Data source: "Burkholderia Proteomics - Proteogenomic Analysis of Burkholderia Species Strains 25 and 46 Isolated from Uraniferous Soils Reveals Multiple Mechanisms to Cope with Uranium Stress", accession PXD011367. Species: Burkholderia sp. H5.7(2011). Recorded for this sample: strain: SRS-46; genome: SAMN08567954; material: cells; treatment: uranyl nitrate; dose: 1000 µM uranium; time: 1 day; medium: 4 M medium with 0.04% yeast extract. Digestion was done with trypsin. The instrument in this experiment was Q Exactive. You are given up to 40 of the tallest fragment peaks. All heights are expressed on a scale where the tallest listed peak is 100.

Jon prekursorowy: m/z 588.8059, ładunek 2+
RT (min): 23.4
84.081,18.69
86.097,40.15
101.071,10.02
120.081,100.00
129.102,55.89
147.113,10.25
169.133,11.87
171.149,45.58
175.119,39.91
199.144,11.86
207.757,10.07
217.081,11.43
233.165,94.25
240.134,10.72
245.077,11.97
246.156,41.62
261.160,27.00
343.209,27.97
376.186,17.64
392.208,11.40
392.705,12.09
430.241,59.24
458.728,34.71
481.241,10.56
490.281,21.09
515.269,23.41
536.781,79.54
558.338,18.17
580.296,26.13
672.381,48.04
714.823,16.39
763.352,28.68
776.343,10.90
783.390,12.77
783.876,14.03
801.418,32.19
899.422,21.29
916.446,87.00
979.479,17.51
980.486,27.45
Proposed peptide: FLDENKSPAR
Probability: 99%
Close rivals: -
Calculated mass: 1175.5935 Da | Intensity explained: 67% | Bond coverage: 9 of 9 | Precursor neutral mass: 1175.597 Da | Order not shown by the fragments: none
Fragment ions: immonium F at 120.081; a2+ at 233.165; y8+ at 916.446; y4+ at 430.241; y6+ at 672.381; y2+ at 246.156; immonium L/I at 86.097; y1+ at 175.119; y8++ at 458.728; y7+ at 801.418; y3+ at 343.209; b2+ at 261.160; p-NH3++ at 580.296; y9++ at 515.269; y8-NH3+ at 899.422; immonium K-NH3 at 84.081; y5+ at 558.338; b3+ at 376.186; y7-NH3++ at 392.705; internal DE at 245.077; internal DE-CO at 217.081; y7-H2O++ at 392.208